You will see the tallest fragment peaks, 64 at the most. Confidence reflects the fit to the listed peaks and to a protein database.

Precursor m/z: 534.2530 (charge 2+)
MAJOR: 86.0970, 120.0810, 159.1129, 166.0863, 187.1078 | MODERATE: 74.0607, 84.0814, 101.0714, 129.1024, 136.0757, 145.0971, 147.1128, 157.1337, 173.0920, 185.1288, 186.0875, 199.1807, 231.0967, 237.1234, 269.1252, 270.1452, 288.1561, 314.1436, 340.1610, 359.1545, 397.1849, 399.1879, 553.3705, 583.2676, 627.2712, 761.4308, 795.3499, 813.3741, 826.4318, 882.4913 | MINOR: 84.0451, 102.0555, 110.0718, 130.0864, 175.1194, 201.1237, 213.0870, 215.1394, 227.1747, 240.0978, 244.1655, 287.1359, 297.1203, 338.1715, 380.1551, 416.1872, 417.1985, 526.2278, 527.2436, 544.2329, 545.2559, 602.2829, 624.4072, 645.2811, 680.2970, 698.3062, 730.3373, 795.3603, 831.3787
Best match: SVTEQGQTAF
Confidence: 0.99
Modifications: none
Formula: C45H70N12O18
Cleavages seen: 8 of 9
Source protein: Methylenetetrahydrofolate reductase (NADH) 1 (MTHFR1, Q9SE60)
Organism: Arabidopsis thaliana
Specificity: one end was not made by the enzyme
Residues the ladder does not order: S1-V2
Marked peaks: y1 = 166.09 | y2 = 237.12 | y3 = 338.17 | b2 = 187.11 | b3 = 288.16 | b4 = 417.20 | b5 = 545.26 | b6 = 602.28 | b7 = 730.34 | b8 = 831.38 | b3-18 = 270.15 | b4-18 = 399.19 | b5-18 = 527.24 | b8-18 = 813.37 | a2 = 159.11 | internal TA-28 = 145.10 | internal TA = 173.09 | internal QG = 186.09 | internal VT = 201.12 | internal TE-18 = 213.09 | internal TE = 231.10 | internal GQT-18 = 269.13 | internal GQT = 287.14 | internal QGQ = 314.14 | internal TEQ = 359.15 | immonium T = 74.06 | immonium E-18 = 84.05 | immonium Q = 101.07 | immonium E = 102.06 | immonium F = 120.08

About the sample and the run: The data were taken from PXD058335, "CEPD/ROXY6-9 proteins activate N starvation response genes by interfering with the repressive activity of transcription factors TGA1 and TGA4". This sample is of Arabidopsis thaliana origin. Sample details: strain: Col-0; material: root; treatment: biotin 150 µM, 1 h; extract: streptavidin pull-down of biotinylated proteins. Enzymatic digestion was performed using trypsin. The measurements were made on Q Exactive HF. These are deconvoluted peaks, so an ion of higher charge, the precursor included, can appear at its 1+ m/z.